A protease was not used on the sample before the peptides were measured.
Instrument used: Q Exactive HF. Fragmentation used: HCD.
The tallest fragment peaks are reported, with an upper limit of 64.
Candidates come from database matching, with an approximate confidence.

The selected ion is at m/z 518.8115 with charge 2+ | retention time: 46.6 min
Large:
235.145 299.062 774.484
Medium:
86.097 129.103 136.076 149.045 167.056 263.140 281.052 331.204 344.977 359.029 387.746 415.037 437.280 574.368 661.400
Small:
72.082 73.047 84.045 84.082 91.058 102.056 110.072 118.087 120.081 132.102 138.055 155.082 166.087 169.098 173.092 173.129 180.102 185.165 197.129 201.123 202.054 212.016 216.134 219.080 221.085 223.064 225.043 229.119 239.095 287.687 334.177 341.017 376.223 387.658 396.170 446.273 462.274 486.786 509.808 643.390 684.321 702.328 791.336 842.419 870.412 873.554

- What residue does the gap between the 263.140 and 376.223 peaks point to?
  The gap comes to 113.083. The residue that fits is leucine or isoleucine (L/I), residue mass 113.084.

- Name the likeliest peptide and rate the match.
  YVLSKSRAL (99%)

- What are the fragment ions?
  72.082 (immonium V), 84.082 (immonium K-NH3), 86.097 (immonium L/I), 132.102 (y1), 136.076 (immonium Y), 173.129 (internal-LS-CO), 201.123 (internal-LS), 216.134 (internal-SK), 235.145 (a2), 263.140 (b2), 287.687 (y5++), 331.204 (y6++), 376.223 (b3), 387.746 (y7++), 437.280 (y8++), 446.273 (y4), 509.808 (parent-H2O++), 574.368 (y5), 643.390 (y6-H2O), 661.400 (y6), 774.484 (y7), 873.554 (y8)

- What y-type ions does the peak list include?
  y1, y4, y5, y6, y7 and y8.

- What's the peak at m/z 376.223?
  m/z 376.223 is assigned as b3, that is, the first 3 residues (YVL), charge 1+.

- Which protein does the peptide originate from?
  Glycerol-3-phosphate dehydrogenase, mitochondrial (GPD2, P43304), residues 193 to 201.